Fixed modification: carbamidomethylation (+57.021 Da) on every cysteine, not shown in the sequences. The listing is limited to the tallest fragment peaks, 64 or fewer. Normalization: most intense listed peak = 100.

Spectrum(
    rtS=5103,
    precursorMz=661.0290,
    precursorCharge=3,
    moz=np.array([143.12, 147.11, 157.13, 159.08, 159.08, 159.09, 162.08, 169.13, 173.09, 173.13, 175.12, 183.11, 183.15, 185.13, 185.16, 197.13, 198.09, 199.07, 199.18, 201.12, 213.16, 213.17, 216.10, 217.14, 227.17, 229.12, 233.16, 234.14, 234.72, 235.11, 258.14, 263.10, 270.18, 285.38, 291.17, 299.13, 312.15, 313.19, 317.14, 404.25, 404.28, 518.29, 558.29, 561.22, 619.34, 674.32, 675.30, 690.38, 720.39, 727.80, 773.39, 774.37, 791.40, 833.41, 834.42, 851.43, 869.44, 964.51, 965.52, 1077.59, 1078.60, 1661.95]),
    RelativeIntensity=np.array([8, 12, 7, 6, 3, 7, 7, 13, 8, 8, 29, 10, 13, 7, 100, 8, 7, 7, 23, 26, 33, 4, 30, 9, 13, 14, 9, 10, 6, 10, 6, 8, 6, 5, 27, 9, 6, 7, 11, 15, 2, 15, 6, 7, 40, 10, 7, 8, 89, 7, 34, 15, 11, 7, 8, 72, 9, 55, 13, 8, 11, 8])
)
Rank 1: VIDFTNTLIIMTTNLGSK (confidence 99%)
Modifications: none
Elemental formula: C88H149N21O28S
Calculated monoisotopic mass: 1980.0602 Da
Error: +2.5 ppm
Backbone bonds with an ion: 12 of 17
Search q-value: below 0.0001
Protein's organism: Phaeodactylum tricornutum
Order taken from the database: V1-I2, D3-T7
Assignments:
ion	m/z
a2+	185.16
y7+	720.39
y8+	851.43
y9+	964.51
y6+	619.34
b7-H2O+	773.39
b2+	213.16
internal TN	216.10
y3+	291.17
internal ID-CO	201.12
internal LI-CO	199.18
y5+	518.29
y4+	404.25
internal ID	229.12
internal LI	227.17
y1+	147.11
internal TNT	317.14
y10+ M+1	1078.60
b7+	791.40
y2+	234.14
internal DF-CO	235.11
internal TNT-H2O	299.13
internal DF	263.10
y10+	1077.59
y8-H2O+ M+1	834.42
y8-H2O+	833.41
internal TN-H2O	198.09
b5-H2O+	558.29
internal LGS	258.14

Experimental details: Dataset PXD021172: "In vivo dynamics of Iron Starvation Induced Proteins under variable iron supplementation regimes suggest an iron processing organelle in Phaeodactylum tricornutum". The sample is from Phaeodactylum tricornutum. For digestion, trypsin was used. Data acquired on Q Exactive Plus.